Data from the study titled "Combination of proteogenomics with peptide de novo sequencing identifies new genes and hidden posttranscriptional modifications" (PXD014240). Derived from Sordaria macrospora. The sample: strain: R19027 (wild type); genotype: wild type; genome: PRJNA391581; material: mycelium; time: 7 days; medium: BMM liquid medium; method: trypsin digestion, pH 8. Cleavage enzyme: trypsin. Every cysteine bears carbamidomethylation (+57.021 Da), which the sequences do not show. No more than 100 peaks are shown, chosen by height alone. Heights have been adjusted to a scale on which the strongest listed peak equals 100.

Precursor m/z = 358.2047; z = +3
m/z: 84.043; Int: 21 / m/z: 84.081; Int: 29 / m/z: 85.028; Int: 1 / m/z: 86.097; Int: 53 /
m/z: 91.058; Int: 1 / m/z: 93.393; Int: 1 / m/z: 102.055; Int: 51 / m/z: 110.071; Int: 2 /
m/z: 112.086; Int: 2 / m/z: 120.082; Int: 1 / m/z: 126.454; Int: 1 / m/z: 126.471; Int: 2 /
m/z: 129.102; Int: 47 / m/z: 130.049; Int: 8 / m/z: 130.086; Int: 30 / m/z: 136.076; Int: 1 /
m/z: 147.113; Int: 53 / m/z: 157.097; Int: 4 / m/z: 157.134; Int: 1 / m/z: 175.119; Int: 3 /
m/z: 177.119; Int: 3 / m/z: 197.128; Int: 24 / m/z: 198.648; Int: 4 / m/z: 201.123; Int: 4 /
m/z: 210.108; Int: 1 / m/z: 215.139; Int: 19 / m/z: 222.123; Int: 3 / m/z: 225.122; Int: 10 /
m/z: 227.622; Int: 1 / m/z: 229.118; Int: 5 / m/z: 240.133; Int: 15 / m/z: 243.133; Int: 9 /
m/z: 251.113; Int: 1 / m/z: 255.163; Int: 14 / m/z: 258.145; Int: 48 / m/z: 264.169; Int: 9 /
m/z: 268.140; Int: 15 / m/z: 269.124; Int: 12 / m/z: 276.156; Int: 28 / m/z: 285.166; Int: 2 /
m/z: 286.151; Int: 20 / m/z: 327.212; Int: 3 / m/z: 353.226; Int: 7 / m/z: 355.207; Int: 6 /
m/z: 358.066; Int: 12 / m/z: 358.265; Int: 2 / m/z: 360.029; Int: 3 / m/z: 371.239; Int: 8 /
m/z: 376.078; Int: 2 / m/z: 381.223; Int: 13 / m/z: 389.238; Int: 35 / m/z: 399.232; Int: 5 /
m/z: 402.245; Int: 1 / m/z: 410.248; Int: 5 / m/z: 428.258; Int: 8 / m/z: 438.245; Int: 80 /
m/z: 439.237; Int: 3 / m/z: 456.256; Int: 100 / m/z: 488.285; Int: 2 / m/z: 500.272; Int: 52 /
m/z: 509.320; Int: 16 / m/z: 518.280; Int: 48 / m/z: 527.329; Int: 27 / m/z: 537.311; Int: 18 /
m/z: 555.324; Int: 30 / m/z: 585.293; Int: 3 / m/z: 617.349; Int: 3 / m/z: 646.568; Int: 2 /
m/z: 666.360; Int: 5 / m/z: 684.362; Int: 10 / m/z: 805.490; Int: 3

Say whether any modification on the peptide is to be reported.
No, there is none to report.

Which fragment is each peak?
147.11: y1 +K
276.16: y2 +E
389.24: y3 +L
518.28: y4 +E
617.35: y5 +V
286.15: b2 +ER
399.23: b3 +I
456.26: b4 +G
555.32: b5 +V
684.36: b6 +E
129.10: y1-H2O
130.09: y1-NH3
258.15: y2-H2O
500.27: y4-H2O
268.14: b2-H2O
269.12: b2-NH3
381.22: b3-H2O
438.25: b4-H2O
537.31: b5-H2O
666.36: b6-H2O
102.06: a1
371.24: a3
428.26: a4
527.33: a5
157.10: int(GV)
201.12: int(VE-CO)
215.14: int(EL-CO)
225.12: int(EL-H2O)
229.12: int(VE)
243.13: int(EL)
327.21: int(RIG)
84.04: imm(E-H2O)
84.08: imm(K-NH3)
86.10: imm(L/I)
112.09: imm(R-NH3)

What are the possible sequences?
  ERIGVELEK (99%)

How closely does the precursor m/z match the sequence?
The computed m/z is 358.2048; the error is therefore -0.1 ppm.

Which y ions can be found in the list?
y1, y2, y3, y4 and y5.

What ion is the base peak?
That's b4 at m/z 456.256, in other words the first 4 residues (ERIG), charge 1+.